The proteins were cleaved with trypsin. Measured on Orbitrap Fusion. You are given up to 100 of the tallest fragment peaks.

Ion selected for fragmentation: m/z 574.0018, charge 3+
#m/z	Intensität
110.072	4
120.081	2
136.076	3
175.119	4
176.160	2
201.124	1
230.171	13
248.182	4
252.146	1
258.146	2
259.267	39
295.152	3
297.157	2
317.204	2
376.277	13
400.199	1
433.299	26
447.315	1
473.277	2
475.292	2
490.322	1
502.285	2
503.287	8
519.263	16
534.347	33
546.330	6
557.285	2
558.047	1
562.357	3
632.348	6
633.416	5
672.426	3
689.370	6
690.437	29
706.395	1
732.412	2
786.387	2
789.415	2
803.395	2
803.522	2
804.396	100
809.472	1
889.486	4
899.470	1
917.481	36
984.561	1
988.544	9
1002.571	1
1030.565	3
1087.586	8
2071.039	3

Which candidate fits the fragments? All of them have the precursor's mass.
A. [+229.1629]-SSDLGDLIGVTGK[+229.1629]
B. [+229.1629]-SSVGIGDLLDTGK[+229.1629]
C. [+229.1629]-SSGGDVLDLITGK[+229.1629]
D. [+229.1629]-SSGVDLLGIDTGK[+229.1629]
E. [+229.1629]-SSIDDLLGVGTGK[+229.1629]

A: [+229.1629]-SSDLGDLIGVTGK[+229.1629].

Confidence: 99%
Peak identities: 201.12 = int. VT, 230.17 = intact tag, 258.15 = int. GVT, 317.20 = b1, 376.28 = y1, 433.30 = y2, 519.26 = b3, 534.35 = y3, 632.35 = b4, 633.42 = y4, 672.43 = y5-H2O, 689.37 = b5, 690.44 = y5, 786.39 = b6-H2O, 803.52 = y6, 804.40 = b6, 889.49 = a7, 899.47 = b7-H2O, 917.48 = b7, 1002.57 = a8, 1030.57 = b8, 1087.59 = b9